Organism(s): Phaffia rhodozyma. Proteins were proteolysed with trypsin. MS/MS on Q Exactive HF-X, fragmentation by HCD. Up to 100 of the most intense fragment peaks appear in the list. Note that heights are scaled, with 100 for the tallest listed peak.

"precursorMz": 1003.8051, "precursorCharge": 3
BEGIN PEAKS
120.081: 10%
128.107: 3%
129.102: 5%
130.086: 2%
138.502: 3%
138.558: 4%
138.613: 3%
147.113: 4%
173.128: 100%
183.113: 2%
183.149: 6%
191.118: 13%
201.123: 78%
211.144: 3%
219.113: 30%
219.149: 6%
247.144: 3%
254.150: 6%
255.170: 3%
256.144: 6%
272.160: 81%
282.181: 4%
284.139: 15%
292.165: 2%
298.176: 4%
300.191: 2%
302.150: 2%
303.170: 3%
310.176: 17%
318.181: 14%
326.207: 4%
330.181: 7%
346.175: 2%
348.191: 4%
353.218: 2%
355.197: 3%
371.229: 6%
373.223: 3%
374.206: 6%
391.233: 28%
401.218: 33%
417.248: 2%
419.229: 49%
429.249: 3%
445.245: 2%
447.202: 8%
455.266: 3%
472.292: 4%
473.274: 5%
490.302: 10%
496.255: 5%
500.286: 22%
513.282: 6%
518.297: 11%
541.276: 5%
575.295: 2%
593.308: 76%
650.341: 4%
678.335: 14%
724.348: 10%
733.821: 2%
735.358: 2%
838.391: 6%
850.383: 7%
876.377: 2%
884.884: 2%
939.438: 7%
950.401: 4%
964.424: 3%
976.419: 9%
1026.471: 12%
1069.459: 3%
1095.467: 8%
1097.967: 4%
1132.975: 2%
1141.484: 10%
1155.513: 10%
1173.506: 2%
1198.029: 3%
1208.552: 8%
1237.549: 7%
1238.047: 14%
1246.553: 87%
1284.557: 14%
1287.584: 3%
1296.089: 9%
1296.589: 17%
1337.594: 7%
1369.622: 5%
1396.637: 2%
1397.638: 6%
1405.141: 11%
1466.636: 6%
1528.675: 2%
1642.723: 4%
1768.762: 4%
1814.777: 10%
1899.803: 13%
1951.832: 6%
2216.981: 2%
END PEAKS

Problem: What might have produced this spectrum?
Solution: TVAFVPISGWHGDNMIEESTNMPWYK
Confidence in the match: 99%
Other possibilities: none found

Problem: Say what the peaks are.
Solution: 147.113 (y1); 310.176 (y2); 496.255 (y3); 593.308 (y4); 724.348 (y5); 838.391 (y6); 939.438 (y7); 1026.471 (y8); 1155.513 (y9); 1284.557 (y10); 1397.638 (y11); 1528.675 (y12); 1642.723 (y13); 1814.777 (y15); 1951.832 (y16); 976.419 (y16(2+)); 1069.459 (y17(2+)); 1097.967 (y18(2+)); 1141.484 (y19(2+)); 1198.029 (y20(2+)); 1246.553 (y21(2+)); 1296.089 (y22(2+)); 1369.622 (y23(2+)); 1405.141 (y24(2+)); 201.123 (b2); 272.160 (b3); 419.229 (b4); 518.297 (b5); 129.102 (y1-H2O); 130.086 (y1-NH3); 292.165 (y2-H2O); 575.295 (y4-H2O); 1132.975 (y19-NH3(2+)); 1237.549 (y21-H2O(2+)); 1238.047 (y21-NH3(2+)); 1287.584 (y22-NH3(2+)); 1396.637 (y24-NH3(2+)); 183.113 (b2-H2O); 254.150 (b3-H2O); 401.218 (b4-H2O); 500.286 (b5-H2O); 173.128 (a2); 391.233 (a4); 490.302 (a5); 183.149 (PI-CO internal); 191.118 (AF-CO internal); 211.144 (PI internal); 219.113 (AF internal); 219.149 (FV-CO internal); 247.144 (FV internal); 256.144 (PW-CO internal); 284.139 (PW internal); 298.176 (PIS internal); 318.181 (VAF internal); 355.197 (PISG internal); 417.248 (VAFV internal); 447.202 (PWY internal); 541.276 (PISGW internal); 678.335 (PISGWH internal); 120.081 (F immonium); 1296.589 (y22(2+) iso1)

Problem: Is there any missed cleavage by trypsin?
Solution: No missed cleavages.

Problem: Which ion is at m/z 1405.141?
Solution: The signal at m/z 1405.141 is annotated y24(2+): the last 24 residues (AFVPISGWHGDNMIEESTNMPWYK), charge 2+.

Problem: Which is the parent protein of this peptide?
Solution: Translation elongation factor 1a (A0A0F7SHI4), residues 242 to 267; the same sequence is also encoded elsewhere (other genes: 2).

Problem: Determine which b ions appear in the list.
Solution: b2, b3, b4 and b5.